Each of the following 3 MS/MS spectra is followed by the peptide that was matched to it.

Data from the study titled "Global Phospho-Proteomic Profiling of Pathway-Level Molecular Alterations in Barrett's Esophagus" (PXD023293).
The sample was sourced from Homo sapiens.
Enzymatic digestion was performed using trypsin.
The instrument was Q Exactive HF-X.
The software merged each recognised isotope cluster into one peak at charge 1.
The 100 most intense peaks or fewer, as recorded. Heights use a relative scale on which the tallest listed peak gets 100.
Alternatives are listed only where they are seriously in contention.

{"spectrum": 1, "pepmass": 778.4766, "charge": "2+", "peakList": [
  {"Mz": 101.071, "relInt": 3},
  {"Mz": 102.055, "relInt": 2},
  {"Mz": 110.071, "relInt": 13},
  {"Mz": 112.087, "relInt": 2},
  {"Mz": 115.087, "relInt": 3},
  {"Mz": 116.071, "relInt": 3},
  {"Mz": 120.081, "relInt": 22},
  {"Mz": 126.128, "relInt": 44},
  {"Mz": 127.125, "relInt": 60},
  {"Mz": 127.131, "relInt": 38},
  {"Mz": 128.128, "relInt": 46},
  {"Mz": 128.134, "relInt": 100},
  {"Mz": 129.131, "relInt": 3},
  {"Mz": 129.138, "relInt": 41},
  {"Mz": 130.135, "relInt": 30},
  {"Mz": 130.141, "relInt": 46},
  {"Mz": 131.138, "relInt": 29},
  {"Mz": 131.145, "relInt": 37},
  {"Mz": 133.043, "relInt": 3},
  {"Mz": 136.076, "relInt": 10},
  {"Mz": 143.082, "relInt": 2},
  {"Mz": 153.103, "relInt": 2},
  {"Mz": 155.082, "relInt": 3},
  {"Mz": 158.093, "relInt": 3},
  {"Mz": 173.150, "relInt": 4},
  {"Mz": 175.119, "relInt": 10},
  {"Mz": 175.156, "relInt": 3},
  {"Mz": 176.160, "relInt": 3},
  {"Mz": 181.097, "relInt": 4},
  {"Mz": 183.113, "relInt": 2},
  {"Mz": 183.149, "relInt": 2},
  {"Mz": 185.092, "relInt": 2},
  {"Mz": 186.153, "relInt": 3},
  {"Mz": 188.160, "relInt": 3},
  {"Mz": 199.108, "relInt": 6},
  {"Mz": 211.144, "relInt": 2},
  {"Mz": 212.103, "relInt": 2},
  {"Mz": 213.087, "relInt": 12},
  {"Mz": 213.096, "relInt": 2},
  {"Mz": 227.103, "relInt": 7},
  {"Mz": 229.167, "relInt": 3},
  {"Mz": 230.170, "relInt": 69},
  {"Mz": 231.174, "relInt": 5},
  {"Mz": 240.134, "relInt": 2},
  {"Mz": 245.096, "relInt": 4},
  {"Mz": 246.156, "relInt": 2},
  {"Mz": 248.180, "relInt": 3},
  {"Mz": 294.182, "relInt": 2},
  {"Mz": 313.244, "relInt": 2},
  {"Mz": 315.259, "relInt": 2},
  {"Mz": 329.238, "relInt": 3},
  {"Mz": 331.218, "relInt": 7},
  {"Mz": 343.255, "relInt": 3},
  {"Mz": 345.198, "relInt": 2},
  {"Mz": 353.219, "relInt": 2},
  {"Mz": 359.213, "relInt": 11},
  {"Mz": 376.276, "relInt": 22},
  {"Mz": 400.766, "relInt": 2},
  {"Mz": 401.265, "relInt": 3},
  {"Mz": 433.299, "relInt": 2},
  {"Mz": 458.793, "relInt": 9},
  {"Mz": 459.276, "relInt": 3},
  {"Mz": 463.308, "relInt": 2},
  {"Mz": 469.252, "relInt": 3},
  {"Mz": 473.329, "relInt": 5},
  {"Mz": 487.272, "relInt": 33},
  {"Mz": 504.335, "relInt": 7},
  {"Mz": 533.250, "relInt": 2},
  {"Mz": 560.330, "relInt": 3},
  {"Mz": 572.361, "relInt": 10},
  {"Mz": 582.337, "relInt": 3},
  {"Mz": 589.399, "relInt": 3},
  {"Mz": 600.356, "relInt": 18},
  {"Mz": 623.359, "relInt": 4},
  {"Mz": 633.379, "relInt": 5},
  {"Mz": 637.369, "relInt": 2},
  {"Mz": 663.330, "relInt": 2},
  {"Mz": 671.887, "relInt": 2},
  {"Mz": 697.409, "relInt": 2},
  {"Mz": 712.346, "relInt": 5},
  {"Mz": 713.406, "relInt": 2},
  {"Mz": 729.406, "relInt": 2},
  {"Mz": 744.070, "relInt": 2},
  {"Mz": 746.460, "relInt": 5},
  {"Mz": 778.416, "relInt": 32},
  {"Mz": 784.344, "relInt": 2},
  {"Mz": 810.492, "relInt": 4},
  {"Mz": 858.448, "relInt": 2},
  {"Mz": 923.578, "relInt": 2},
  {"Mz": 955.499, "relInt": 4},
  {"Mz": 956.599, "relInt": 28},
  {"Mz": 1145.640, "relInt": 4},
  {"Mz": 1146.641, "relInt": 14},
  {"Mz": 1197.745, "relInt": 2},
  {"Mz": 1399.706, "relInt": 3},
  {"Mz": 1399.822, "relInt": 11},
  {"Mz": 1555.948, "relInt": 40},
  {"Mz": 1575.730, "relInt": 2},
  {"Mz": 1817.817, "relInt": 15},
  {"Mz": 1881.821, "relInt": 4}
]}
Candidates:
1. [+229.1629]-EQIPLLEQK[+229.1629]: confident
Bonds covered: 8 of 8
Marked peaks: 376.276 y1 | 504.335 y2 | 633.379 y3 | 746.460 y4 | 956.599 y6 | 1197.745 y8 | 359.213 b1 | 487.272 b2 | 600.356 b3 | 697.409 b4 | 810.492 b5 | 923.578 b6 | 331.218 a1 | 459.276 a2 | 572.361 a3 | 1555.948 precursor | 101.071 immonium Q | 102.055 immonium E | 230.170 cleaved tag | 126.128 reporter | 127.125 reporter | 127.131 reporter | 128.128 reporter | 128.134 reporter | 129.131 reporter | 129.138 reporter | 130.135 reporter | 130.141 reporter | 131.138 reporter | 131.145 reporter | 231.174 cleaved tag M+1

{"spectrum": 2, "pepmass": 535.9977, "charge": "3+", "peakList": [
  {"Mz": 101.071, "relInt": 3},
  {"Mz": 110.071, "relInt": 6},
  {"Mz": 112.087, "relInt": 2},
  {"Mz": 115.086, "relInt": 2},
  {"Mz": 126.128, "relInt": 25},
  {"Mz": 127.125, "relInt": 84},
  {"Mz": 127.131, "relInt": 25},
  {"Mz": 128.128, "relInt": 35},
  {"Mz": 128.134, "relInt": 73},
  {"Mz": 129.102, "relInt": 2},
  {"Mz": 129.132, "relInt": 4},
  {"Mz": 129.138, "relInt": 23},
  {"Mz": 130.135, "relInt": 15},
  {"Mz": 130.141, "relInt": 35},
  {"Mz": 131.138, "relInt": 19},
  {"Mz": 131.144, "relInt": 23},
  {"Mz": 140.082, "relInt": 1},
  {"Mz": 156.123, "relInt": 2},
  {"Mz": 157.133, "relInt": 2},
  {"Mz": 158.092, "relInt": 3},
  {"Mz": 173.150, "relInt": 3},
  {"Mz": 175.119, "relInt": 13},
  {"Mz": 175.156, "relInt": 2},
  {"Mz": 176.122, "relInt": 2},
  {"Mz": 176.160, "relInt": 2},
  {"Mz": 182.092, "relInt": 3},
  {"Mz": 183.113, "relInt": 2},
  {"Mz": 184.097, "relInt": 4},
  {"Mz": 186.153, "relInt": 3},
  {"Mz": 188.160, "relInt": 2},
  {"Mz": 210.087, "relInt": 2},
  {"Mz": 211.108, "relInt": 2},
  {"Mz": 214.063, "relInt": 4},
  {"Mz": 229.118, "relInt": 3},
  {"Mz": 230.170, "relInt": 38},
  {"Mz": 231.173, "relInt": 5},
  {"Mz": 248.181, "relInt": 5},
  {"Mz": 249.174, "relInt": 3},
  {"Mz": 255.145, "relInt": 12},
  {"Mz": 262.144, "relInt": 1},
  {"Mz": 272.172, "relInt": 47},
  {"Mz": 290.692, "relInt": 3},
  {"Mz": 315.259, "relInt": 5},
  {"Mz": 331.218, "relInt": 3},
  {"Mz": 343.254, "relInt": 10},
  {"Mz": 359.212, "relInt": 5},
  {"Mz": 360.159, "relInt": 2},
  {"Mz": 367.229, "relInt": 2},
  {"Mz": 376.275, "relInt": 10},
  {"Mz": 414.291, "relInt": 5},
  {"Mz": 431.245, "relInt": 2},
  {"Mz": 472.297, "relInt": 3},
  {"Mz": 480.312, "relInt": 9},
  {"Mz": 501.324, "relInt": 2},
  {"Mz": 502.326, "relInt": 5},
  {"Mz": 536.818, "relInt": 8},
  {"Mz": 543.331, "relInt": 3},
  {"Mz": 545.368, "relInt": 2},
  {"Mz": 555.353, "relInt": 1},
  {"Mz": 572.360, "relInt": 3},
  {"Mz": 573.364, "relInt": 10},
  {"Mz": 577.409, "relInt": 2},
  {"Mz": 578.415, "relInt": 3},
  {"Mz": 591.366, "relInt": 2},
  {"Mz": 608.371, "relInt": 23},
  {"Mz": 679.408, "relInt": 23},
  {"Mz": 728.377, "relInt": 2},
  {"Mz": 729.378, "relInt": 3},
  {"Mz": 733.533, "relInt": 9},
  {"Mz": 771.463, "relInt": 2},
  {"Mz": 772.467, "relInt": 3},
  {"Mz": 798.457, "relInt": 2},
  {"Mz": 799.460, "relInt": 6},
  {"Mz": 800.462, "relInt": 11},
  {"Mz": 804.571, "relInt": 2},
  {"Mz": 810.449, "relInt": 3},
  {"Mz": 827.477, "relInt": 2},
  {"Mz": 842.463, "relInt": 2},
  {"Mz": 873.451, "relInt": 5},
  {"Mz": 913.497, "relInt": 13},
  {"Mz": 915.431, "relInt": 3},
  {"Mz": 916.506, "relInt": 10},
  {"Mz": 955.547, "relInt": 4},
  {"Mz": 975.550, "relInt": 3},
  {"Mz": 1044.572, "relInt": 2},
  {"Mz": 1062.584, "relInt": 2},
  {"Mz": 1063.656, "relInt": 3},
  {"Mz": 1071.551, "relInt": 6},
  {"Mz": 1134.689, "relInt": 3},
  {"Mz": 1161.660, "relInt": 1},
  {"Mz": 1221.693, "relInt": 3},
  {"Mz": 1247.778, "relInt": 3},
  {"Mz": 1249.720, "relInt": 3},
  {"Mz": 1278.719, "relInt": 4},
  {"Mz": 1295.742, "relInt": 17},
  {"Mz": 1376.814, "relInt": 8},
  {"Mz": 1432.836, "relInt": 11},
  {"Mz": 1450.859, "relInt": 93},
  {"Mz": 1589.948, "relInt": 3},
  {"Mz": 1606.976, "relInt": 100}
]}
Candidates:
1. [+229.1629]-ELANTDK[+229.1629]K[+229.1629]: probable
Bonds covered: 5 of 7
Marked peaks: 376.275 y1 | 733.533 y2 | 1063.656 y5 | 1134.689 y6 | 1247.778 y7 | 359.212 b1 | 472.297 b2 | 543.331 b3 | 873.451 b6 | 331.218 a1 | 230.170 cleaved tag | 126.128 reporter | 127.125 reporter | 127.131 reporter | 128.128 reporter | 128.134 reporter | 129.132 reporter | 129.138 reporter | 130.135 reporter | 130.141 reporter | 131.138 reporter | 131.144 reporter | 231.173 cleaved tag M+1

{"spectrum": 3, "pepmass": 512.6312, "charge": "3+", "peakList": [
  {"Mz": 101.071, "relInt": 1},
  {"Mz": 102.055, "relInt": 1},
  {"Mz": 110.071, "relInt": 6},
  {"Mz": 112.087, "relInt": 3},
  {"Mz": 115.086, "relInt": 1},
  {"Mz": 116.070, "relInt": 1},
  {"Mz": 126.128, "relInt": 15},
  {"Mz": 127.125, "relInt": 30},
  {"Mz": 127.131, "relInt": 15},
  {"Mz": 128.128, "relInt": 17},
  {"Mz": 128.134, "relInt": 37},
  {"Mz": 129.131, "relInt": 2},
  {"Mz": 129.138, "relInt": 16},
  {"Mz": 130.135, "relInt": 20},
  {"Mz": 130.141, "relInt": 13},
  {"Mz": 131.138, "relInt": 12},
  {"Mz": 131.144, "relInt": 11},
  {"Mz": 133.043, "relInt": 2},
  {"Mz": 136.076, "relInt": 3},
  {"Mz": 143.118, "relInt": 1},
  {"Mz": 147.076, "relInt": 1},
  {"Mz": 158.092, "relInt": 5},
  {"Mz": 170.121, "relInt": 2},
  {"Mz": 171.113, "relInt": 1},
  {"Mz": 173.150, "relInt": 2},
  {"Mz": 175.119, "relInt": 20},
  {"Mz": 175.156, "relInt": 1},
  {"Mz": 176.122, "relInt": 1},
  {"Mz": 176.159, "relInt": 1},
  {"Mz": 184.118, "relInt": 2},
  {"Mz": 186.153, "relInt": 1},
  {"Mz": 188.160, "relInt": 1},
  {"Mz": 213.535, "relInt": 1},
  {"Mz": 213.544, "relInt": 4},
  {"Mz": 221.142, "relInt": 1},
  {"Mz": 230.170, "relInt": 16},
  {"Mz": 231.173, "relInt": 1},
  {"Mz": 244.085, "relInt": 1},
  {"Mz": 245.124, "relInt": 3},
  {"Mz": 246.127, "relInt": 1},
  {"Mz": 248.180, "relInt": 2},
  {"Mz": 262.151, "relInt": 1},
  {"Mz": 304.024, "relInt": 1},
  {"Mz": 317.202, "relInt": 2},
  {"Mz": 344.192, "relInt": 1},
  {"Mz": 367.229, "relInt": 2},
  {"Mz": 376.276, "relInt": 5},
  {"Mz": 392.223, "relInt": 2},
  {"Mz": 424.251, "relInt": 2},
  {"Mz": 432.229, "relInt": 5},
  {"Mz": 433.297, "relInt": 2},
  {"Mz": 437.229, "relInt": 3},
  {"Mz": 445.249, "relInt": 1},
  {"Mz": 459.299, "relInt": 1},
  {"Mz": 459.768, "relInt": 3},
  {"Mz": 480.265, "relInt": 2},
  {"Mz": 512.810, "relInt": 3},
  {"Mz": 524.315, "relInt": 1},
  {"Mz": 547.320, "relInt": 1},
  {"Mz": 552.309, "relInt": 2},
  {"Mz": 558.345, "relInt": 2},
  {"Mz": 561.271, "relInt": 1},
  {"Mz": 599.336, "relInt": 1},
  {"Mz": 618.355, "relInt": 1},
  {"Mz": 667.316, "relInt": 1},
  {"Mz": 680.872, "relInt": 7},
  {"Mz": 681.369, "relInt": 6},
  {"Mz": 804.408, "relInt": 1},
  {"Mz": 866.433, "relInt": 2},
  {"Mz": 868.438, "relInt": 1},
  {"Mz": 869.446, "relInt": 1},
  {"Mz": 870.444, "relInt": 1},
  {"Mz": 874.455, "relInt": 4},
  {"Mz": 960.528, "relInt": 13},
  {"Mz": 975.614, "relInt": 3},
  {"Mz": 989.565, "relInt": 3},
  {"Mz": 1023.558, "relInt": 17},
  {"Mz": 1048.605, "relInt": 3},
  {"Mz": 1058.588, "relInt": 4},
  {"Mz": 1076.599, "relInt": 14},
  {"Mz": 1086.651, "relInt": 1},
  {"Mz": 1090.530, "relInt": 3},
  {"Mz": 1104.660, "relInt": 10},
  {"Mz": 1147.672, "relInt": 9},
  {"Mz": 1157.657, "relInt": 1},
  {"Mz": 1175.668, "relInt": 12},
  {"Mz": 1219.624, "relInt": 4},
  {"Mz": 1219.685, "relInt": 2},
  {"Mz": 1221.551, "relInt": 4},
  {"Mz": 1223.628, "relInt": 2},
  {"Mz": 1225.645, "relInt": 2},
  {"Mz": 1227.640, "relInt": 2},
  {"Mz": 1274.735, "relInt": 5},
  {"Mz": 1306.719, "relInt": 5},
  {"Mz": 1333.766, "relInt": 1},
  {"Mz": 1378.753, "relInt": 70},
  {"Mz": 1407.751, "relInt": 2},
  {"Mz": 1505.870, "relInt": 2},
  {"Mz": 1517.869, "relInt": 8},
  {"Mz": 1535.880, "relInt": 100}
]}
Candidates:
1. [+229.1629]-SDEK[+229.1629]ASVVSR: confident
Bonds covered: 9 of 9
Marked peaks: 175.119 y1 | 262.151 y2 | 547.320 y5 | 618.355 y6 | 975.614 y7 | 1104.660 y8 | 1219.685 y9 | 317.202 b1 | 432.229 b2 | 561.271 b3 | 459.768 b4++ | 989.565 b5 | 1076.599 b6 | 1175.668 b7 | 1274.735 b8 | 158.092 y1-NH3 | 245.124 y2-NH3 | 344.192 y3-NH3 | 1086.651 y8-H2O | 1058.588 b6-H2O | 1157.657 b7-H2O | 1048.605 a6 | 1147.672 a7 | 1535.880 precursor | 558.345 EK[+229.1629]A internal | 102.055 immonium E | 112.087 immonium R-NH3 | 230.170 cleaved tag | 126.128 reporter | 127.125 reporter | 127.131 reporter | 128.128 reporter | 128.134 reporter | 129.131 reporter | 129.138 reporter | 130.135 reporter | 130.141 reporter | 131.138 reporter | 131.144 reporter | 176.122 y1 M+1 | 231.173 cleaved tag M+1 | 246.127 y2-NH3 M+1